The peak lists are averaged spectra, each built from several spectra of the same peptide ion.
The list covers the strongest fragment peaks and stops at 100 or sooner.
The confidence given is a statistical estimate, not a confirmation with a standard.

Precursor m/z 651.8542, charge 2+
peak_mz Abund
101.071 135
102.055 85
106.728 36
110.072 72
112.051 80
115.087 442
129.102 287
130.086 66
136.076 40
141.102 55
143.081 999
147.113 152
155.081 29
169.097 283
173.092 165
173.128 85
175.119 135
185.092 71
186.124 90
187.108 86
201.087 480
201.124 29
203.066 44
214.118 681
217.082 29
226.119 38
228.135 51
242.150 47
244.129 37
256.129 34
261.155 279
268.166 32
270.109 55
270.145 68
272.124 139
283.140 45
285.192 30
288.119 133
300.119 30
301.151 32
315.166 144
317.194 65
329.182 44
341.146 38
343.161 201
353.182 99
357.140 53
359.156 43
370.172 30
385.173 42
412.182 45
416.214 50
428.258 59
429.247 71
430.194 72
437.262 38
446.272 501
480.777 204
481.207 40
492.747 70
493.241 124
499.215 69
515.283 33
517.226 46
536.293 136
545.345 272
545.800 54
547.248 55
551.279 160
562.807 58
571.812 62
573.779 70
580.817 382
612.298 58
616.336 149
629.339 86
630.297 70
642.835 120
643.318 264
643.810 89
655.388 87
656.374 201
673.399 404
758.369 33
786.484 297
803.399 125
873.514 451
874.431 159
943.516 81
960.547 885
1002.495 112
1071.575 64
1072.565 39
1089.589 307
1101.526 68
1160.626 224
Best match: AAAESSIQVKNKG
Estimated confidence: 99%
Formula: C54H95N17O20
Calculated monoisotopic mass: 1301.6939 Da
Intensity explained: 70%
Organism: Escherichia coli
Order not shown by the fragments: K10-G13
Annotation: 446.272 = y4, 545.345 = y5, 673.399 = y6, 786.484 = y7, 873.514 = y8, 437.262 = y8++, 960.547 = y9, 480.777 = y9++, 1089.589 = y10, 1160.626 = y11, 580.817 = y11++, 616.336 = y12++, 143.081 = b2, 214.118 = b3, 343.161 = b4, 430.194 = b5, 517.226 = b6, 758.369 = b8, 187.108 = y2-NH3, 301.151 = y3-NH3, 429.247 = y4-NH3, 656.374 = y6-NH3, 428.258 = y8-H2O++, 943.516 = y9-NH3, 1071.575 = y10-H2O, 1072.565 = y10-NH3, 536.293 = y10-H2O++, 571.812 = y11-H2O++, 412.182 = b5-H2O, 499.215 = b6-H2O, 612.298 = b7-H2O, 115.087 = a2, 186.124 = a3, 315.166 = a4, 173.092 = int. AE-CO, 173.128 = int. SI-CO, 201.087 = int. AE, 201.124 = int. SI, 217.082 = int. ES, 228.135 = int. QV, 242.150 = int. IQ, 270.109 = int. AES-H2O, 272.124 = int. AAE, 288.119 = int. AES, 329.182 = int. SIQ, 359.156 = int. AAES, 416.214 = int. SSIQ, 101.071 = Q immonium, 102.055 = E immonium

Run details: The specimen is from Escherichia coli. Precursor fragmentation: HCD.